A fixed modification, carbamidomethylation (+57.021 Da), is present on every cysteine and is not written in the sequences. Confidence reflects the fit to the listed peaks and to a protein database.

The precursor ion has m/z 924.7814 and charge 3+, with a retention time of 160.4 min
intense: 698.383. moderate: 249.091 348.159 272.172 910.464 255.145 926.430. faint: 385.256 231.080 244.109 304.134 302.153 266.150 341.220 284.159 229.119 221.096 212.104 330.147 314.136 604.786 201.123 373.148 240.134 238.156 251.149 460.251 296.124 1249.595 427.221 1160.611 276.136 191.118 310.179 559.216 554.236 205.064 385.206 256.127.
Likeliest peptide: M(ox)TVVEGWFAGQQFDHLPDPSELPR [0.90]
Modified residues: oxidation on M1; Molecular formula: C125H182N32O38S; Calculated monoisotopic mass: 2771.3014 Da; Precursor error: +7.6 ppm; Explained intensity: 75%; Bonds covered: 7 of 23; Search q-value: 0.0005; Protein match: Calcium-transporting ATPase (CHLRE_12g505350v5, A0A2K3D2Z5); Protein's organism: Chlamydomonas reinhardtii
Peak assignments: 698.38 = y6, 249.09 = b2, 348.16 = b3, 272.17 = y2, 910.46 = y8, 255.15 = y2-NH3, 385.26 = y3, 231.08 = b2-H2O, 244.11 = int(GW), 284.16 = b3-CH4SO, 229.12 = int(VE), 221.10 = a2, 330.15 = b3-H2O, 314.14 = int(PSE), 201.12 = int(TV), 373.15 = int(EGW), 251.15 = int(HL), 296.12 = int(PSE-H2O), 427.22 = int(PSEL), 1160.61 = y10, 276.14 = int(QF), 385.21 = int(VVEG)

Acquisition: Organism of origin: Chlamydomonas reinhardtii. Sample details: strain: M32; genotype: wild type; material: isolated cilia. The peptides result from digestion with trypsin. MS instrument: Q Exactive HF | fragmentation: HCD.